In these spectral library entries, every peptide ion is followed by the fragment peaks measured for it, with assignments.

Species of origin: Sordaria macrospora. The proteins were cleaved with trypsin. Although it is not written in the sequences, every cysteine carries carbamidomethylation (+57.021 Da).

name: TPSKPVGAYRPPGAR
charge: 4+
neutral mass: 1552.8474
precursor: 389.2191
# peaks
> 115.087 1.1
> 129.102 23.3 [int. VG-CO]
> 136.076 2.0 [Y immonium]
> 153.102 1.8
> 157.097 3.0 [int. VG]
> 169.134 5.5 [int. PV-CO]
> 171.113 4.2 [a(2)]
> 175.119 3.2 [y(1)]
> 185.092 2.2 [int. PS]
> 197.129 1.9 [int. PV]
> 199.108 1.6 [b(2)]
> 216.134 8.5 [int. SK]
> 223.063 1.3
> 241.160 9.3
> 291.683 1.1
> 303.145 1.4
> 313.187 2.3 [int. PSK]
> 363.957 7.0 [y(14)(4+)]
> 364.208 2.3 [y(14)(4+) iso1]
> 380.880 2.1 [y(11)(3+)]
> 384.260 3.0
> 395.240 2.3
> 400.227 1.4 [y(4)]
> 408.727 4.4 [y(7)(2+)]
> 423.578 1.2 [y(12)(3+)]
> 448.229 1.6 [int. GAYR]
> 497.283 10.1 [y(5)]
> 538.336 1.5
> 636.354 1.5 [y(6)-NH3]
> 644.349 1.1 [int. PVGAYR]
> 770.396 1.1
> 799.419 1.8 [y(7)-NH3]
> 887.484 4.9 [y(8)]
> 927.482 4.5 [y(9)-NH3]
> 944.505 49.5 [y(9)]
> 1043.575 10.4 [y(10)]
> 1122.597 3.7
> 1140.626 100.0 [y(11)]
> 1268.723 6.7 [y(12)]
> 1355.752 18.4 [y(13)]
> 1365.740 1.9
> 1452.809 5.6 [y(14)]
$$$$
Assignment confidence: 99%

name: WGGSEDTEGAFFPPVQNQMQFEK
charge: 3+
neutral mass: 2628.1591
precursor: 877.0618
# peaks
> 196.555 2.0
> 197.128 1.2 [int. PV]
> 258.146 1.9 [y(2)-H2O]
> 276.155 2.2 [y(2)]
> 294.181 2.7 [int. PPV]
> 422.239 3.0 [int. PPVQ]
> 423.225 5.6 [y(3)]
> 536.280 1.4 [int. PPVQN]
> 551.281 1.7 [y(4)]
> 632.232 1.8 [b(6)]
> 664.343 3.5 [int. PPVQNQ]
> 664.819 1.2 [y(11)-NH3(2+)]
> 665.322 2.6
> 673.832 8.4
> 682.321 4.2 [y(5)]
> 795.374 3.5
> 804.307 1.3
> 810.374 1.4 [y(6)]
> 862.322 1.1 [b(8)]
> 901.321 1.1 [b(9)-H2O]
> 919.333 4.2 [b(9)]
> 923.443 4.1
> 924.430 10.5 [y(7)]
> 954.356 1.3
> 972.367 4.6 [b(10)-H2O]
> 973.354 3.2
> 990.380 9.4 [b(10)]
> 1035.443 2.8 [y(8)-NH3]
> 1036.460 1.4
> 1052.480 10.1 [y(8)]
> 1070.498 3.5
> 1109.447 1.5 [a(11)]
> 1119.430 6.1 [b(11)-H2O]
> 1137.445 11.9 [b(11)]
> 1151.545 4.5 [y(9)]
> 1199.533 3.2
> 1200.576 3.3
> 1232.574 1.1
> 1248.603 33.6 [y(10)]
> 1266.492 4.9 [b(12)-H2O]
> 1284.517 5.7 [b(12)]
> 1329.609 2.0
> 1345.662 100.0 [y(11)]
> 1347.626 2.8
> 1492.732 2.0 [y(12)]
$$$$
Assignment confidence: 99%

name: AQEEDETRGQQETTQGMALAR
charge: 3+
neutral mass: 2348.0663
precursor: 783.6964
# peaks
> 166.046 19.3
> 172.107 2.9 [a(2)]
> 175.119 16.1 [y(1)]
> 183.077 63.2 [b(2)-NH3]
> 197.068 9.7
> 200.103 86.2 [b(2)]
> 230.112 4.6 [int. TQ]
> 240.097 3.2 [int. QE-H2O]
> 241.082 9.9
> 246.156 5.5 [y(2)]
> 258.109 6.8 [int. QE]
> 301.842 3.0
> 312.120 2.9 [b(3)-NH3]
> 329.145 19.6 [b(3)]
> 359.240 3.3 [y(3)]
> 372.060 2.8
> 430.276 17.0 [y(4)]
> 509.589 3.0
> 561.316 6.4 [y(5)]
> 618.339 61.5 [y(6)]
> 717.314 3.3
> 746.403 27.2 [y(7)]
> 747.394 13.6
> 774.377 5.3
> 824.914 5.4
> 847.447 35.6 [y(8)]
> 888.925 3.1 [y(16)(2+)]
> 889.436 15.6
> 889.950 3.1
> 946.446 6.0 [y(17)(2+)]
> 946.954 27.2
> 947.430 3.4
> 948.490 39.4 [y(9)]
> 1002.457 6.2 [y(18)-NH3(2+)]
> 1010.978 7.4 [y(18)(2+)]
> 1011.473 27.2
> 1027.161 3.1
> 1066.993 23.1 [y(19)-NH3(2+)]
> 1067.478 12.1
> 1073.420 4.2
> 1075.502 19.9 [y(19)(2+)]
> 1075.995 100.0
> 1076.478 25.2
> 1077.533 15.1 [y(10)]
> 1131.513 6.9
> 1144.489 4.4 [b(10)]
> 1273.545 3.8
> 1402.571 3.8
> 1610.730 4.8
> 1647.817 30.3 [y(15)]
> 1694.505 5.1
$$$$
Assignment confidence: 99%

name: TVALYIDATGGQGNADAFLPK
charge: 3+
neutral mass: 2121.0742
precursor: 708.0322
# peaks
> 147.110 12.9 [y(1)]
> 157.134 6.4 [int. AL-CO]
> 159.077 3.1 [int. TG]
> 159.091 10.4
> 173.128 100.0 [a(2)]
> 183.113 3.9 [b(2)-H2O]
> 183.149 5.9 [int. LP-CO]
> 185.128 7.8 [int. AL]
> 186.087 6.6 [int. GQ]
> 187.070 3.1 [int. DA]
> 201.123 59.7 [b(2)]
> 211.144 3.0 [int. LP]
> 226.154 10.4 [y(2)-H2O]
> 229.118 3.9 [int. ID]
> 243.108 4.2 [int. GGQ]
> 244.165 76.7 [y(2)]
> 249.159 15.0 [int. LY-CO]
> 270.107 3.7
> 272.160 50.3 [b(3)]
> 277.155 10.4 [int. LY]
> 301.834 6.7
> 325.187 5.2
> 348.190 10.2 [int. ALY]
> 357.250 24.4 [y(3)]
> 367.233 5.7 [b(4)-H2O]
> 385.136 5.9
> 385.243 12.2 [b(4)]
> 392.181 10.5 [int. YID]
> 431.226 3.8
> 484.204 3.3
> 504.313 4.5 [y(4)]
> 511.263 4.0
> 530.295 14.7 [b(5)-H2O]
> 544.290 4.7
> 548.308 7.0 [b(5)]
> 575.356 13.3 [y(5)]
> 597.295 4.7
> 603.805 3.3
> 640.667 14.0
> 662.316 4.9
> 672.299 3.6
> 690.384 26.1 [y(6)]
> 696.348 4.7
> 761.415 11.5 [y(7)]
> 762.408 3.9
> 776.409 7.9 [b(7)]
> 805.406 3.1
> 833.403 7.1
> 875.455 20.8 [y(8)]
> 911.964 6.7
> 932.481 50.6 [y(9)]
> 940.475 5.0
> 960.487 32.8
> 990.516 4.0
> 1060.534 3.0 [y(10)]
> 1087.573 39.0
> 1117.545 5.2 [y(11)]
> 1157.561 4.1 [y(12)-NH3]
> 1174.577 11.2 [y(12)]
> 1224.621 9.4
> 1275.613 7.1 [y(13)]
> 1323.701 3.7
> 1347.671 3.2
> 1462.685 5.7
$$$$
Assignment confidence: 99%

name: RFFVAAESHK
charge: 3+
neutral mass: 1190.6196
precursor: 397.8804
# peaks
> 82.646 1.4
> 84.045 1.6 [E-H2O immonium]
> 84.081 17.5 [K-NH3 immonium]
> 86.064 1.1
> 86.097 15.0
> 86.627 1.2
> 86.633 1.6
> 90.910 1.2
> 102.055 2.9 [E immonium]
> 110.072 16.7 [H immonium]
> 115.087 4.0 [int. AA-CO]
> 117.196 1.3
> 120.081 18.6 [F immonium]
> 124.265 1.5
> 126.422 1.4
> 126.433 1.9
> 126.450 1.3
> 129.102 13.3 [y(1)-H2O]
> 130.086 4.4 [y(1)-NH3]
> 138.065 1.8
> 142.123 1.6
> 143.081 2.1 [int. AA]
> 147.113 5.4 [y(1)]
> 156.075 1.5
> 175.119 2.6
> 201.088 2.3 [int. AE]
> 225.098 10.5 [int. SH]
> 262.096 1.5
> 266.160 6.4 [y(2)-H2O]
> 284.170 9.9 [y(2)]
> 286.146 1.8 [y(5)(2+)]
> 304.177 15.2 [b(2)]
> 331.207 2.0
> 336.127 2.4 [int. ESH-H2O]
> 353.192 3.7 [y(3)-H2O]
> 354.141 2.1 [int. ESH]
> 371.202 18.5 [y(3)]
> 379.876 2.0
> 393.186 2.3
> 407.167 1.8
> 423.250 26.9 [a(3)]
> 425.176 6.2 [int. AESH]
> 443.186 4.0
> 451.244 100.0 [b(3)]
> 468.221 2.0
> 478.198 3.6
> 482.230 9.8 [y(4)-H2O]
> 496.211 4.0
> 500.249 17.8 [y(4)]
> 514.219 2.1
> 522.319 27.7 [a(4)]
> 550.314 67.2 [b(4)]
> 553.272 6.7 [y(5)-H2O]
> 571.283 39.2 [y(5)]
> 593.349 6.9
> 621.348 22.6 [b(5)]
> 624.302 9.6 [y(6)-H2O]
> 642.320 40.0 [y(6)]
> 692.382 4.3 [b(6)]
$$$$
Assignment confidence: 99%